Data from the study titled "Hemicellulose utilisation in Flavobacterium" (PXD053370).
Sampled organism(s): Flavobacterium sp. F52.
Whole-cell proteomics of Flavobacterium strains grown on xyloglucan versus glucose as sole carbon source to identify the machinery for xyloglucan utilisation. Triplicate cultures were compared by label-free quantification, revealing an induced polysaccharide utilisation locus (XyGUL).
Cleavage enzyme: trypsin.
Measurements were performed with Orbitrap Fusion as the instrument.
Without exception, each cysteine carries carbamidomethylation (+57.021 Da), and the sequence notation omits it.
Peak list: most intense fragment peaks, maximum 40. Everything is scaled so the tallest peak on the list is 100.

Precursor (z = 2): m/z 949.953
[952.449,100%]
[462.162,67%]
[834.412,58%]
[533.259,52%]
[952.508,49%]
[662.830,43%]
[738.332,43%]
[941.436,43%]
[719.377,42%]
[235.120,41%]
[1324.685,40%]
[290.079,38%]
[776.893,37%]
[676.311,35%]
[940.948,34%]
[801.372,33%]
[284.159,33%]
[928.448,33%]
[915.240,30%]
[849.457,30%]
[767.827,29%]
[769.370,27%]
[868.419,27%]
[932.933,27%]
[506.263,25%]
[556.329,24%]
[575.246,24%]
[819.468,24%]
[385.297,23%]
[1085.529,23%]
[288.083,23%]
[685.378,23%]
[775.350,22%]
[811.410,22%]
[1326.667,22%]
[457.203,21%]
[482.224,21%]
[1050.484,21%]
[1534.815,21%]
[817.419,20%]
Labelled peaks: 462.162 -> b4, 575.246 -> b5, 662.830 -> y11^2, 719.377 -> y12^2, 769.370 -> y6, 776.893 -> y13^2, 868.419 -> b8-18, 940.948 -> p-18^2, 941.436 -> p-17^2, 1324.685 -> y11
Likeliest peptide: TMNDLPTLMLHNDQQK (90%)
Modifications: none
Elemental formula: C79H131N23O27S2
Theoretical neutral mass: 1897.9026 Da
Backbone bonds with an ion: 4 of 15
Precursor neutral mass: 1897.891 Da